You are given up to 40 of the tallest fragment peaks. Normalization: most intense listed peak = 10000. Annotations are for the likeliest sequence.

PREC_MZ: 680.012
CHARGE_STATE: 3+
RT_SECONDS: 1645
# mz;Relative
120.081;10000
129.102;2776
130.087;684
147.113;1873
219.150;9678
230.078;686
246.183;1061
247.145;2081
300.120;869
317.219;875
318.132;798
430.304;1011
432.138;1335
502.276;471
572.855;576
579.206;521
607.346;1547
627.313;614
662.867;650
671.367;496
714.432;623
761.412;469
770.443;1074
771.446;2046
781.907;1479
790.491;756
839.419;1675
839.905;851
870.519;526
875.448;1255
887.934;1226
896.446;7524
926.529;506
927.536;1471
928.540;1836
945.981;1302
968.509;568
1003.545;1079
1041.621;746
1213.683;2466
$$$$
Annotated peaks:
* 147.113 = y1 +K
* 246.183 = y2 +V
* 317.219 = y3 +A
* 430.304 = y4 +L
* 761.412 = y7 +SED
* 875.448 = y8 +N
* 1003.545 = y9 +K
* 502.276 = y9++
* 1213.683 = y11 +PI
* 607.346 = y11++
* 781.907 = y14++ +SDF
* 839.419 = y15++ +D
* 896.446 = y16++ +N
* 945.981 = y17++ +V
* 247.145 = b2 +FV
* 129.102 = y1-H2O
* 130.087 = y1-NH3
* 219.150 = a2
* 230.078 = internal ND
* 432.138 = internal NDSD
* 120.081 = imm. F
Peptide: FVNDSDFPIKNSEDLAVK [secure]
Modifications: none
Explained intensity: 75%
Cleavages seen: 12 of 17
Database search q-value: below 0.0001
From protein: MTH865-like family protein (MMP1158, Q6LY35)
Protein positions: 63-80
Species: Methanococcus maripaludis

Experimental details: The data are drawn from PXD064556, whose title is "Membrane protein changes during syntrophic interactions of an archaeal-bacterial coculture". The study's record names Nitratidesulfovibrio vulgaris str. Hildenborough and Methanococcus maripaludis S2. Sample details: treatment: monoculture; material: whole cells; medium: CCMA medium, anaerobic, 37 °C; time: stationary phase. The digesting enzyme was trypsin. Instrument: Orbitrap Exploris 480; fragmentation: HCD.